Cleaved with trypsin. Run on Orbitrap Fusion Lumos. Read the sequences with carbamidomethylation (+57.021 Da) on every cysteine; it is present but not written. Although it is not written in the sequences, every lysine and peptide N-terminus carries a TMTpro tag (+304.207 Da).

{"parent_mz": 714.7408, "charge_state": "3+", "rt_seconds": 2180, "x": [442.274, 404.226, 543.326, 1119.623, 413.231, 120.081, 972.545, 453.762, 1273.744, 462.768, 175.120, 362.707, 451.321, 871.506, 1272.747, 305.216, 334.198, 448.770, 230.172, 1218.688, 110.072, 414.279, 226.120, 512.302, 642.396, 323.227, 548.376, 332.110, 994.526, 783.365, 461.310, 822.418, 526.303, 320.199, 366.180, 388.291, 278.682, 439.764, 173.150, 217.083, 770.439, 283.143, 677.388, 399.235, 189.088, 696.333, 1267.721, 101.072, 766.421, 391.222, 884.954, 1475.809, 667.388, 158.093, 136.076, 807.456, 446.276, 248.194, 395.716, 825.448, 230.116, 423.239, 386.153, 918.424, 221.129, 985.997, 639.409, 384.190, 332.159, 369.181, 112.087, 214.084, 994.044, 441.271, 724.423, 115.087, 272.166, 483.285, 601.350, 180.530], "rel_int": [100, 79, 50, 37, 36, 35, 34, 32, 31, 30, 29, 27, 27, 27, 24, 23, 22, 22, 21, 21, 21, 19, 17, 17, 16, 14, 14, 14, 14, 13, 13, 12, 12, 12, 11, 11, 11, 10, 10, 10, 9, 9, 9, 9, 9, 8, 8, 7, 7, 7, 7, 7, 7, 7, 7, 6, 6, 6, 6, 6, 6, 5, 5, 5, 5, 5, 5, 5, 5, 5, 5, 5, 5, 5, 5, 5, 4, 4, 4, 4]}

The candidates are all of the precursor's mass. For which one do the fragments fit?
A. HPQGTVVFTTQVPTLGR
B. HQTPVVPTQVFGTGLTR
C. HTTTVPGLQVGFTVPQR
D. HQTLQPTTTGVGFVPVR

(A)

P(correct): 99%
Peaks accounted for:
101.072  Q immonium
110.072  H immonium
112.087  R-NH3 immonium
120.081  F immonium
158.093  y1-NH3
175.120  y1
226.120  internal PQ
230.116  internal TQ
272.166  y5²⁺
283.143  internal PQG
305.216  tag ion
334.198  b3²⁺
362.707  b4²⁺
384.190  internal PQGT
404.226  b5-H2O²⁺
413.231  b5²⁺
414.279  a1
442.274  b1
446.276  y4
453.762  b6-H2O²⁺
462.768  b6²⁺
512.302  b7²⁺
526.303  y5-NH3
543.326  y5
642.396  y6
667.388  b3
807.456  b5-H2O
825.448  b5
871.506  y8
972.545  y9
1119.623  y10
1218.688  y11
1475.809  y14